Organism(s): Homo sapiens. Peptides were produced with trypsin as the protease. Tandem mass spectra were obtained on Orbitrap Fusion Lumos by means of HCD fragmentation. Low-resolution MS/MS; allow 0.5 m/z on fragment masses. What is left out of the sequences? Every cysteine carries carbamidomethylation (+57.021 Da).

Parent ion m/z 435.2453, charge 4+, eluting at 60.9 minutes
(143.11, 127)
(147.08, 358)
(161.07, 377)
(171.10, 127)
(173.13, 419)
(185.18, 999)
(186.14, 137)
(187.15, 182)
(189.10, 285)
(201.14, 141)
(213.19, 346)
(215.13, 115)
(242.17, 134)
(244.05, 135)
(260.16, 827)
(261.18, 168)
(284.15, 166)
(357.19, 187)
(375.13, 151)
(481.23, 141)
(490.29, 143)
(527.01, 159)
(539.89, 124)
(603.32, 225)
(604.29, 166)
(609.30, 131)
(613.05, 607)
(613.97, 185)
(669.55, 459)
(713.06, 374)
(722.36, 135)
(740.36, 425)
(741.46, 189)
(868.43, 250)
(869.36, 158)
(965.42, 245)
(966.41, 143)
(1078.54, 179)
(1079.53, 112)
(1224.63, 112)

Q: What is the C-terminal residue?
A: Lysine (K)

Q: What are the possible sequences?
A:
#1 VLTSLGDAIKHLDDLK [fairly high, 90%]

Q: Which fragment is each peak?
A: 185.18 a2, 260.16 y2, 613.05 y11++, 669.55 y12++, 740.36 y6, 713.06 y13++, 147.08 y1, 213.19 b2, 868.43 y7, 603.32 y5, 741.46 y6 iso1, 357.19 y3-H2O, 527.01 y9++, 869.36 y7 iso1, 375.13 y3, 490.29 y4, 201.14 b4++, 722.36 y6-H2O, 242.17 y2-H2O, 1224.63 y11

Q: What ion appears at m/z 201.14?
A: m/z 201.14: b4++, the first 4 residues (VLTS), charge 2+.

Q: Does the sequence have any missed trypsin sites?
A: Yes, 1; the enzyme did not cut after K10.